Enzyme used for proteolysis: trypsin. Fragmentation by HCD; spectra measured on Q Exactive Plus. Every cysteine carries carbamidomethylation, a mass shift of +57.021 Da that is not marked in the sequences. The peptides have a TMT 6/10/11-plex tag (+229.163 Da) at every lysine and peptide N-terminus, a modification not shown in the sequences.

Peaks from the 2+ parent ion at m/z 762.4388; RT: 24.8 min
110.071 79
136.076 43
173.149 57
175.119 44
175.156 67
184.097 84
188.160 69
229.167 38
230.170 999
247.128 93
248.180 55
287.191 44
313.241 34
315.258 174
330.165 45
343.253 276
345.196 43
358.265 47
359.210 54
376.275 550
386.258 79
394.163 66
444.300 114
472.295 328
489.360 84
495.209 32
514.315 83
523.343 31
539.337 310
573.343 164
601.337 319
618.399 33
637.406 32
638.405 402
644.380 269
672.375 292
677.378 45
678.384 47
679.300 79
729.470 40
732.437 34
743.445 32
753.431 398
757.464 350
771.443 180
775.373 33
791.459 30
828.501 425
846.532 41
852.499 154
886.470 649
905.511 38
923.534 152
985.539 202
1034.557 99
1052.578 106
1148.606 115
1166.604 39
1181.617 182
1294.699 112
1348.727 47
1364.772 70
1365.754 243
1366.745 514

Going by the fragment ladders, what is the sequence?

The uncharged mass of the precursor at m/z 762.4388 (2+) is 1522.863 Da.

The y-ion series, read from the C-terminus, with a start of 19.018 (water plus a proton):
y1 376.275: +357.257 = K(+229.16)
y2 539.337: +163.062 = Y
y3 638.405: +99.068 = V
y4 753.431: +115.026 = D
y5 852.499: +99.068 = V
y6 923.534: +71.035 = A
y7 1052.578: +129.044 = E
y8 1181.617: +129.039 = E
From the last y ion to the whole peptide (MH+): 342.25 = L/I with the terminal +229.16

b-ion series, N-terminus onward, starting at 1.007 (a proton):
b1 343.253: +342.246 = L/I with the terminal +229.16
b2 472.295: +129.042 = E
b3 601.337: +129.042 = E
b4 672.375: +71.038 = A
b5 771.443: +99.068 = V
b6 886.470: +115.027 = D
b7 985.539: +99.069 = V
b8 1148.606: +163.067 = Y
Last b ion to MH+ minus water: 357.25 = K(+229.16)

The assignment is LEEAVDVYK, and calculation gives its mass as 1522.865 Da. The mass differences alone cannot distinguish L from I.

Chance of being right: 0.99
Explained peaks: y1 376.275; y2 539.337; y3 638.405; y4 753.431; y5 852.499; y6 923.534; y7 1052.578; y8 1181.617; b1 343.253; b2 472.295; b3 601.337; b4 672.375; b5 771.443; b6 886.470; b7 985.539; b8 1148.606; y1-H2O 358.265; a1 315.258; a2 444.300; a3 573.343; a4 644.380; a5 743.445; imm. Y 136.076; intact tag 230.170
Likely also present: GVQYLNEIK (2+), giving b2 386.258; y2 489.360; b3 514.315; y3 618.399; b4 677.378; y4 732.437